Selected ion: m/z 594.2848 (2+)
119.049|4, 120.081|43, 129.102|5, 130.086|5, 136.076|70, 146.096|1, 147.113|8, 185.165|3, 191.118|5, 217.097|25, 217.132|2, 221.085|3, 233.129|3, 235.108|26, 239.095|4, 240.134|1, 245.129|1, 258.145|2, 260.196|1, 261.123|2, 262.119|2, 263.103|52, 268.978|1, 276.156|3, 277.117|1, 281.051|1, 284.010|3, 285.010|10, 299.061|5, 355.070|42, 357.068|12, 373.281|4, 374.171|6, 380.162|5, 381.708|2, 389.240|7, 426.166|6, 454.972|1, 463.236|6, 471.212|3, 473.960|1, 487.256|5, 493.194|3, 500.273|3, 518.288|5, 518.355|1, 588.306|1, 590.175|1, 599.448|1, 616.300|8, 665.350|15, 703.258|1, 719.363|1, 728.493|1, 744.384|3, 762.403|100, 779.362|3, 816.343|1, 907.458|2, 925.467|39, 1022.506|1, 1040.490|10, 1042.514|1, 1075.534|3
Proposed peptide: FN(deam)YPFELEK [99%]
Formula: C58H78N10O17 | Monoisotopic mass: 1186.5546 Da | Mass error: +0.3 ppm | Bond coverage: 7 of 8 | Source protein: tRNA (cytosine(34)-C(5))-methyltransferase, mitochondrial (NSUN3, Q9H649) | Location: 59-67 | Protein's organism: Homo sapiens | Residues whose order the peaks leave open: F5-E6
Annotated peaks:
  120.081 Imm-F
  129.102 y1-H2O
  130.086 y1-NH3
  136.076 Imm-Y
  147.113 y1
  217.132 int. PF-CO
  233.129 int. YP-CO
  235.108 a2
  245.129 int. PF
  258.145 y2-H2O
  261.123 int. YP
  263.103 b2
  276.156 y2
  277.117 int. FE
  374.171 int. PFE
  381.708 y6++
  389.240 y3
  426.166 b3
  463.236 y7++
  487.256 int. PFEL
  500.273 y4-H2O
  616.300 int. PFELE
  665.350 y5
  762.403 y6
  907.458 y7-H2O
  925.467 y7
  1040.490 y8

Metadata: The sample comes from Homo sapiens. Digestion of the proteins employed trypsin. Tandem mass spectra were obtained by HCD.